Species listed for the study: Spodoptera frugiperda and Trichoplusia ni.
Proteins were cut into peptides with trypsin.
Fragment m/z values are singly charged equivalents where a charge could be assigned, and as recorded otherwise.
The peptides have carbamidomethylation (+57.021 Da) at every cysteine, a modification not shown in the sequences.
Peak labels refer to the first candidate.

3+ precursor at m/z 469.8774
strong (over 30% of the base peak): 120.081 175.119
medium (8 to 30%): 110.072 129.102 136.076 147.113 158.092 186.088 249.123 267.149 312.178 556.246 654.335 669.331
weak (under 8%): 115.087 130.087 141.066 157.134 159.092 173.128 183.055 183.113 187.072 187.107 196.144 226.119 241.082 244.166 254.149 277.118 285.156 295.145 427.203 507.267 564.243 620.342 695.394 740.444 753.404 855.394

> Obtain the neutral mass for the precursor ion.
Subtract 1.00728 from the m/z and multiply the result by 3: 1406.610 Da.

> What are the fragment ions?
[(175.12, "y1"), (312.18, "y2"), (427.20, "y3"), (556.25, "y4"), (669.33, "y5"), (855.39, "y7"), (295.15, "b2"), (158.09, "y1-NH3"), (267.15, "a2"), (187.07, "internal-EG"), (249.12, "internal-FE-CO"), (277.12, "internal-FE"), (110.07, "imm. H"), (120.08, "imm. F")]

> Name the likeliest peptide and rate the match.
FFEEGEIEDHR (very high, 99%)

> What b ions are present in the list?
b2.

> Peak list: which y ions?
y1, y2, y3, y4, y5 and y7.

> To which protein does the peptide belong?
SFRICE_005961 (SFRICE_005961, A0A2H1WPK8, Spodoptera frugiperda), residues 1212 to 1222; it is shared, with other genes numbering 1.

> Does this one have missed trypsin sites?
None present.